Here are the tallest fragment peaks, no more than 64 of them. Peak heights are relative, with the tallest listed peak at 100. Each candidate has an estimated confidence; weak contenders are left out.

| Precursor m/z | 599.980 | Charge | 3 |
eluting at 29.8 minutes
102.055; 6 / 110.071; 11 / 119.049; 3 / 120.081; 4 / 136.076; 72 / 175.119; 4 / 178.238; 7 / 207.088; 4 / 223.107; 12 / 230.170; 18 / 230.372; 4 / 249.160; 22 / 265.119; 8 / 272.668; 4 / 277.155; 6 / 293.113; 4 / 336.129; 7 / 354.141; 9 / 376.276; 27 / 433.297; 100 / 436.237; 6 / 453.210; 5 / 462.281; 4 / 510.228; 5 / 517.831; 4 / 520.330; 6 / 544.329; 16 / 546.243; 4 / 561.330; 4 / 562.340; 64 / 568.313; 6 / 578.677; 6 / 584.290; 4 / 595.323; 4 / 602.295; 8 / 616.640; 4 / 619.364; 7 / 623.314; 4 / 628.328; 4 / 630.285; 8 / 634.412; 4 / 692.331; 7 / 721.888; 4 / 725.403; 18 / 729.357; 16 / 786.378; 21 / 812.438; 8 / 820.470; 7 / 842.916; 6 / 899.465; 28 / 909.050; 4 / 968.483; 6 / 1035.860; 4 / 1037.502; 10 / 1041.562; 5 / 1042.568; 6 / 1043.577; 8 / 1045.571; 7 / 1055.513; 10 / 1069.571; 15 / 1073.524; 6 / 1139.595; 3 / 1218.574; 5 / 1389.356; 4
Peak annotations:
376.276 y1 +K[TMT6plex]
433.297 y2 +G
562.340 y3 +E
725.403 y4 +Y
812.438 y5 +S
1069.571 y8 +GIS
842.916 y13²⁺
277.155 b2 +IY
630.285 b5 +ESH
729.357 b6 +V
786.378 b7 +G
899.465 b8 +I
1073.524 b10 +SS
544.329 y3-H2O
272.668 y3-H2O²⁺
968.483 b9-H2O
1055.513 b10-H2O
1218.574 b11-H2O
249.160 a2
602.295 a5
265.119 int. YE-CO
293.113 int. YE
336.129 int. ESH-H2O
354.141 int. ESH
453.210 int. ESHV
102.055 imm E
110.071 imm H
136.076 imm Y
230.170 cleaved tag
Peptide: IYESHVGISSYEGK[TMT6plex]
Probability: 0.99
Runners-up: none in contention
PTMs: a TMT 6/10/11-plex tag on K14 | Molecular formula: C78[13C]4H125N18[15N]O26 | Matched intensity: 75% | Source protein: 1,4-alpha-glucan-branching enzyme (GBE1, Q6T308) | Species: Felis catus | Order not shown by the fragments: E3-H5

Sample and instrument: The origin of the sample is Felis catus. Sample conditions: material: kidney medulla. The sample was digested using trypsin. Data acquired on Orbitrap Fusion Lumos.